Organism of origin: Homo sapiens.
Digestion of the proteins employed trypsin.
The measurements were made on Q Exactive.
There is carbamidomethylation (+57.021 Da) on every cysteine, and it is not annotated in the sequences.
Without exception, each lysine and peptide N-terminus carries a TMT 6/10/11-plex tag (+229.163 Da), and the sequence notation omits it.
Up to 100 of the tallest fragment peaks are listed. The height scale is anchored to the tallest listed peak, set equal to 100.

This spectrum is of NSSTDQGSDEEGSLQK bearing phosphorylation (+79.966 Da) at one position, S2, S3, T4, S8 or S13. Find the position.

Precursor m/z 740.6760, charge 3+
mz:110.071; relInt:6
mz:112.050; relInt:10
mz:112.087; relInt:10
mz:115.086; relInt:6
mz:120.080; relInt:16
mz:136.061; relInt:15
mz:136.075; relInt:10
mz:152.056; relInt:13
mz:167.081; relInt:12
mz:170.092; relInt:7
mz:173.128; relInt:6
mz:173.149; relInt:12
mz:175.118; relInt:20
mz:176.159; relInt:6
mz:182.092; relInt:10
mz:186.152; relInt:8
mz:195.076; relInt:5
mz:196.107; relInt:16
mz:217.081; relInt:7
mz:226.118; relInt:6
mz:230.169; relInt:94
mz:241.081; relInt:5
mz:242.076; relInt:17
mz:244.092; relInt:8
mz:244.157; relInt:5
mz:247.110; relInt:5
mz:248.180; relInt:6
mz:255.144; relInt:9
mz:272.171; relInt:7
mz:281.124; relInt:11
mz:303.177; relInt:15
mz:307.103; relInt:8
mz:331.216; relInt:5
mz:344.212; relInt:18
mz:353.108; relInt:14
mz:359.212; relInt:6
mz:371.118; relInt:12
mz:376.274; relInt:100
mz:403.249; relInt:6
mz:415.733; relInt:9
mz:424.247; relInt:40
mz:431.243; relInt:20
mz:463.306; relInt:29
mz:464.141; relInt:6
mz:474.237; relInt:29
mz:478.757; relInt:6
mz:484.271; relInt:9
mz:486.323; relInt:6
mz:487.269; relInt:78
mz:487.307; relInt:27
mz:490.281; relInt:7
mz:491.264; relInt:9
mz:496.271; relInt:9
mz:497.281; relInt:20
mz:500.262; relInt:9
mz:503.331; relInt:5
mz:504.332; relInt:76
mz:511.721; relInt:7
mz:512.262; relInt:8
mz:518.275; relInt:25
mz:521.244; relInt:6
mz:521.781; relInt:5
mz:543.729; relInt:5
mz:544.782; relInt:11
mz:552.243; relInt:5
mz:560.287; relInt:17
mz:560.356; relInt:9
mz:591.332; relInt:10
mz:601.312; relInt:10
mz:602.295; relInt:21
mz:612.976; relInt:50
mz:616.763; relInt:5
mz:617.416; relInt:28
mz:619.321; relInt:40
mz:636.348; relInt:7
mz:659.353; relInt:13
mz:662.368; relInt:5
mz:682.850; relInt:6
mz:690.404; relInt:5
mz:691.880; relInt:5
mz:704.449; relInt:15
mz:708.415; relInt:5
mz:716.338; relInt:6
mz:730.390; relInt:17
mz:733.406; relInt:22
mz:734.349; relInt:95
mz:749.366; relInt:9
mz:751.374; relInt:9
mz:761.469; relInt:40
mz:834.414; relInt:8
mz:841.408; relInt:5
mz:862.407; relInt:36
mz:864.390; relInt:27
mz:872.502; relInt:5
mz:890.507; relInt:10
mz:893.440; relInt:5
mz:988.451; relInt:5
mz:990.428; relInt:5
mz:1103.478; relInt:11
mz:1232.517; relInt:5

The site is S8: NSSTDQGS(ph)DEEGSLQK. b4 at 619.321, b5 at 734.349 and b6 at 862.407 can be matched with the modification on S8, but not with it on T4. A fit to b4 at 619.321, b5 at 734.349 and b6 at 862.407 is obtained with S8 and not with S3. y4 at 704.449, y5 at 761.469 and y6 at 890.507 will fit S8 but will not fit S13.

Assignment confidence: 99%
Annotation:
mz,ion
376.274,y1
734.349,b5
230.169,whole tag
504.332,y2
619.321,b4
761.469,y5
862.407,b6
617.416,y3
487.307,y2-NH3
518.275,b3
602.295,b4-NH3
431.243,b2
344.212,b1
704.449,y4
1103.478,b9-H3PO4
601.312,b4-H2O
890.507,y6
500.262,b3-H2O
834.414,a6
490.281,a3
716.338,b5-H2O
403.249,a2
486.323,y2-H2O
244.157,y2-NH3++
988.451,b8-H3PO4
1232.517,b10-H3PO4
872.502,y6-H2O